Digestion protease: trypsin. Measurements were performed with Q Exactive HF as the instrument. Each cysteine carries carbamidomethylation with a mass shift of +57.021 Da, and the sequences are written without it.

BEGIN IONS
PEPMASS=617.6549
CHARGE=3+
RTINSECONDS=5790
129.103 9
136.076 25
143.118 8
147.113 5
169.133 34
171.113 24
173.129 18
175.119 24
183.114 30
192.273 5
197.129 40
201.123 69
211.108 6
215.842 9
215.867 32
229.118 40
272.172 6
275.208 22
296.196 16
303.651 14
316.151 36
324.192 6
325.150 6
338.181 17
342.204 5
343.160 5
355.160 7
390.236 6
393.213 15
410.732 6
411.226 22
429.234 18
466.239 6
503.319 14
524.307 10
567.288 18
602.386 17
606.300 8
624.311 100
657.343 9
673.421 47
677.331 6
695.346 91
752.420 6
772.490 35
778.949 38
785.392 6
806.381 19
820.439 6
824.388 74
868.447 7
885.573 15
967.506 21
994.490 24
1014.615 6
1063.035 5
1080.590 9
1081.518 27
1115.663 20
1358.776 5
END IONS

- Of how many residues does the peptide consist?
  17 residues in total.

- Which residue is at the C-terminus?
  R = arginine.

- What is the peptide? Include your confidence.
  EVISIDISGLEAGTQYR
Reliability: very strong

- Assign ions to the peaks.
  175.12: y1 | 338.18: y2 | 466.24: y3 | 567.29: y4 | 624.31: y5 | 695.35: y6 | 824.39: y7 | 994.49: y9 | 1081.52: y10 | 229.12: b2 | 342.20: b3 | 429.23: b4 | 657.34: b6 | 606.30: y5-H2O | 303.65: y5-H2O^2 | 677.33: y6-H2O | 806.38: y7-H2O | 211.11: b2-H2O | 324.19: b3-H2O | 411.23: b4-H2O | 524.31: b5-H2O | 752.42: b7-H2O | 201.12: a2 | 143.12: int GL-CO | 171.11: int GL | 316.15: int SID | 136.08: imm. Y
Likely co-fragmented peptide: VPVPTGSVTELVAVLDKK, charge 3, m/z 618.03; its peaks: 147.11: y1 | 197.13: b2 | 275.21: y2 | 296.20: b3 | 390.24: y3 | 503.32: y4 | 602.39: y5 | 673.42: y6 | 772.49: y7 | 885.57: y8 | 967.51: b10 | 1014.62: y9 | 1080.59: b11 | 1115.66: y10